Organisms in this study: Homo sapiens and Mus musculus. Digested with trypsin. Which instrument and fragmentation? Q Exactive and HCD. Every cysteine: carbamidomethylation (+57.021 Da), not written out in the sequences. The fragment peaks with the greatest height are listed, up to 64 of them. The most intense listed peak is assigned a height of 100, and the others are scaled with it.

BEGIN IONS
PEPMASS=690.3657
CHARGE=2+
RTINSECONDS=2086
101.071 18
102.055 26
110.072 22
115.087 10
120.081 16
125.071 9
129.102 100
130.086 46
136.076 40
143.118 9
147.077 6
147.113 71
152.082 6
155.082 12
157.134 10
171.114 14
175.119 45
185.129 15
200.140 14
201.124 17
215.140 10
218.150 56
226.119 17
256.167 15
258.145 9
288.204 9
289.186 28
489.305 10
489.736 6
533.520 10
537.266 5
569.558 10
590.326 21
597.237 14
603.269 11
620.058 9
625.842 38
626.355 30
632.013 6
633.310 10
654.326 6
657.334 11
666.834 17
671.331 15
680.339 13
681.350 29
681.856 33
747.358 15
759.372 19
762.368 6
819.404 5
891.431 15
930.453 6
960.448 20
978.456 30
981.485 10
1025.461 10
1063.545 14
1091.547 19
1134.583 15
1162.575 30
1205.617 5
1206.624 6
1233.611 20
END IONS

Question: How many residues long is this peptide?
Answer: Peptide length = 12 residues.

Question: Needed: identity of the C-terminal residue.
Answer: Residue: lysine (K).

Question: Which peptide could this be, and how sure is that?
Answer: EIRAQ[Deamidated]YESLAAK - 95%

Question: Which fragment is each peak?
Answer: {"102.06": "a1", "129.10": "y1-H2O", "130.09": "y1-NH3", "136.08": "immonium Y", "147.11": "y1", "157.13": "internal LA-CO", "185.13": "internal LA", "200.14": "y2-H2O", "201.12": "y2-NH3", "215.14": "a2", "218.15": "y2", "256.17": "internal LAA", "289.19": "y3", "489.31": "y5", "489.74": "b8^2", "537.27": "b9-H2O^2", "625.84": "y11^2", "681.35": "precursor-H2O^2", "681.86": "precursor-NH3^2", "762.37": "b6", "891.43": "b7", "960.45": "b8-H2O", "978.46": "b8", "981.49": "y9", "1063.55": "a9", "1091.55": "b9", "1134.58": "a10", "1162.58": "b10", "1205.62": "a11", "1206.62": "a11 iso1", "1233.61": "b11"}

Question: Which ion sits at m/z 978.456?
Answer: That's b8 at m/z 978.456, in other words the first 8 residues (EIRAQYES), charge 1+.

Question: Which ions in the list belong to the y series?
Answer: y1, y2, y3, y5, y9 and y11.

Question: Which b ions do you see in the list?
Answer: b6, b7, b8, b9, b10 and b11.

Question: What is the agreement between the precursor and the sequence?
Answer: The calculated value is m/z 690.3619, and the resulting error is +5.5 ppm.